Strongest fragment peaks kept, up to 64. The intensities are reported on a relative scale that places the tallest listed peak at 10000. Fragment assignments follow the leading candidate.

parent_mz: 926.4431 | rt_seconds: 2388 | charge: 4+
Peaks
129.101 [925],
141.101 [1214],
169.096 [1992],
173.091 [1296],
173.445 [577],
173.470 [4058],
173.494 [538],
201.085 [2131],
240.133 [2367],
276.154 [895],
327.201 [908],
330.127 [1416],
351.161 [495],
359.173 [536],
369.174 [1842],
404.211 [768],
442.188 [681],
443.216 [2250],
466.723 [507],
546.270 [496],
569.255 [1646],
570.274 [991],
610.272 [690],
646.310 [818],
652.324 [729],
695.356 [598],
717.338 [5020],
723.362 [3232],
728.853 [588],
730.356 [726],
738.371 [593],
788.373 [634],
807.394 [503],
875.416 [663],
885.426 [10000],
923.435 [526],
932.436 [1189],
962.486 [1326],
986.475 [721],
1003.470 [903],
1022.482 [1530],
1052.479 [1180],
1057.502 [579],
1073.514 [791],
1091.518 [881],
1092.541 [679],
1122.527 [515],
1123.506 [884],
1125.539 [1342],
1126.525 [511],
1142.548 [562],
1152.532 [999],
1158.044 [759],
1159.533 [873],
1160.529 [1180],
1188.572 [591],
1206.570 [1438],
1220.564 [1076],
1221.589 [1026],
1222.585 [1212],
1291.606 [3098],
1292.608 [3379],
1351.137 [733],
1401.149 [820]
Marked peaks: 276.154: y2+; 404.211: y3+; 717.338: y6+; 359.173: y6++; 788.373: y7+; 885.426: y8+; 443.216: y8++; 986.475: y9+; 1073.514: y10+; 1160.529: y11+; 1022.482: y19++; 1122.527: y21++; 1158.044: y22++; 1206.570: y23++; 201.085: b2+; 330.127: b3+; 569.255: b6+; 923.435: b9+; 1052.479: b10+; 1220.564: b12+; 1291.606: b13+; 646.310: b13++; 730.356: b15++; 1092.541: b22++; 1221.589: b24++; 1057.502: b32+++; 1401.149: b28-NH3++; 173.091: a2+; 141.101: internal-PA-CO; 169.096: internal-PA; 240.133: internal-PAA; 327.201: internal-PTK; 369.174: internal-EPAA; 442.188: internal-PSEQ; 652.324: internal-PKEEPA; 1292.608: b13+ iso1
First choice: AEEPAAPKEEPAAPAAEPTKPTEETSSTPAPSEQKE
Conf.: 99%
Modifications: none
Molecular formula: C157H248N40O63
Calculated monoisotopic mass: 3701.7432 Da
Mass error: +0.0 ppm
Share of listed intensity explained: 68%
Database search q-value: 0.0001
Species: Labeo rohita
Measured neutral mass: 3701.743 Da

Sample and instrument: The sample was sourced from Labeo rohita. The sample: material: intestine tissue; treatment: vehicle (PBS injection); time: 48 hours post infection. The proteins underwent trypsin digestion. The spectra come from Orbitrap Fusion, and fragmentation was by HCD.